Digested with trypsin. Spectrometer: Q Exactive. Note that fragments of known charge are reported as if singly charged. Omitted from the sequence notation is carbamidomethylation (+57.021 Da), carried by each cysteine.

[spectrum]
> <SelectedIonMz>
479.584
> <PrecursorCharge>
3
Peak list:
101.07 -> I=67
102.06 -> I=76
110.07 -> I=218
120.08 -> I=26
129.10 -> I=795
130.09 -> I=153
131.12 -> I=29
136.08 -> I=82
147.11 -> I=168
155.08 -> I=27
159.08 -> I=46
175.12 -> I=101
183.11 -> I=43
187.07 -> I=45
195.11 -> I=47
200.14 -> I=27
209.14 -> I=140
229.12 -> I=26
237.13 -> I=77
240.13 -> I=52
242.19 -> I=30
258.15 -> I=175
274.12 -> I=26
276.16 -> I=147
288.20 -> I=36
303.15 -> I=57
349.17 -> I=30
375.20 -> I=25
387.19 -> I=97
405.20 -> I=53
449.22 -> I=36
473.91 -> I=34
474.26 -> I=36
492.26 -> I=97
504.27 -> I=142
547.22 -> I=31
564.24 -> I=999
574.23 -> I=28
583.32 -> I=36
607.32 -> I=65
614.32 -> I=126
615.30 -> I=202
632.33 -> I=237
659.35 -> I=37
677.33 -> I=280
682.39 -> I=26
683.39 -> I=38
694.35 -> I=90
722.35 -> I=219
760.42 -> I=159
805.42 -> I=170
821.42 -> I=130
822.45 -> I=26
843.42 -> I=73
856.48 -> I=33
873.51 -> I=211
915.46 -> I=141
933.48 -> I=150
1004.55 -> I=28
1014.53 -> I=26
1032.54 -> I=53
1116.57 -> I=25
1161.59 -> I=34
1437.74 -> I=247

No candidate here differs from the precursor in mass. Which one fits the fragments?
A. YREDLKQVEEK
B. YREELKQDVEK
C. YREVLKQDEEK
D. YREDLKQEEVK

Option A, YREDLKQVEEK. Matched fragment ions of the b and y series: 14 for A, 4 for B, 6 for C and 10 for D.

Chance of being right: 0.99
Explained peaks: 147.11 = y1 | 276.16 = y2 | 405.20 = y3 | 504.27 = y4 | 632.33 = y5 | 760.42 = y6 | 873.51 = y7 | 449.22 = b3 | 564.24 = b4 | 677.33 = b5 | 805.42 = b6 | 933.48 = b7 | 1032.54 = b8 | 1161.59 = b9 | 129.10 = y1-H2O | 130.09 = y1-NH3 | 258.15 = y2-H2O | 387.19 = y3-H2O | 614.32 = y5-H2O | 615.30 = y5-NH3 | 856.48 = y7-NH3 | 303.15 = b2-NH3 | 547.22 = b4-NH3 | 915.46 = b7-H2O | 1014.53 = b8-H2O | 1004.55 = a8 | 473.91 = parent-NH3+++ | 229.12 = int. DL | 242.19 = int. LK | 101.07 = imm(Q) | 102.06 = imm(E) | 136.08 = imm(Y)